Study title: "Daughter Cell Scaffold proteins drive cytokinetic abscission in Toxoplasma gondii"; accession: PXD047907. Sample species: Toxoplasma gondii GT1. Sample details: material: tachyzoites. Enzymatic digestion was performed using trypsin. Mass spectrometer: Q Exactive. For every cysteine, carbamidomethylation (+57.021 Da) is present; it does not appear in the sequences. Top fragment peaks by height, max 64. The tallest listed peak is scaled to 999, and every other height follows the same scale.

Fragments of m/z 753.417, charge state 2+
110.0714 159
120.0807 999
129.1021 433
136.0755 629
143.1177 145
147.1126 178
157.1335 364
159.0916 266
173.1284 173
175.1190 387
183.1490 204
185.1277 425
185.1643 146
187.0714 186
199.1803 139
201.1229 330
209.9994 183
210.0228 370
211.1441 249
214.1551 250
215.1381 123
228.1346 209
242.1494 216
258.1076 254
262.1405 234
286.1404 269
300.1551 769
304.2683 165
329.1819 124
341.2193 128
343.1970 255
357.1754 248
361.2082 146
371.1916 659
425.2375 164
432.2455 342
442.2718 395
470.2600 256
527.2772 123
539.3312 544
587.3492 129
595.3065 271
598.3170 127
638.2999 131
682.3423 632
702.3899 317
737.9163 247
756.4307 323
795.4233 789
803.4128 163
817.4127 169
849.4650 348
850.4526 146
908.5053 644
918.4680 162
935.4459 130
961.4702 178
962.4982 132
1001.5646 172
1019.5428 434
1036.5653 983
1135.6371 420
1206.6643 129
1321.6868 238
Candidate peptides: {"LADAVQIISYAVDK": 0.99}
Molecular formula: C68H112N16O22
Calculated monoisotopic mass: 1504.8137 Da
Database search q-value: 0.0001
From protein: Clathrin heavy chain (TGGT1_290950, A0A125YSB0)
Taxon: Toxoplasma gondii
Stretches of unproven order: L1-A2
Annotated peaks: y1 = 147.1126, y2 = 262.1405, y3 = 361.2082, y4 = 432.2455, y5 = 595.3065, y6 = 682.3423, y7 = 795.4233, y8 = 908.5053, y9 = 1036.5653, y10 = 1135.6371, y11 = 1206.6643, y12 = 1321.6868, b2 = 185.1277, b3 = 300.1551, b4 = 371.1916, b5 = 470.2600, b6 = 598.3170, y1-H2O = 129.1021, y3-H2O = 343.1970, y9-NH3 = 1019.5428, a2 = 157.1335, int(IS-CO) = 173.1284, int(AD) = 187.0714, int(IS) = 201.1229, int(QI-CO) = 214.1551, int(VQ) = 228.1346, int(QI) = 242.1494, int(ADA) = 258.1076, int(DAV) = 286.1404, int(VQI) = 341.2193, int(ADAV) = 357.1754, imm. Y = 136.0755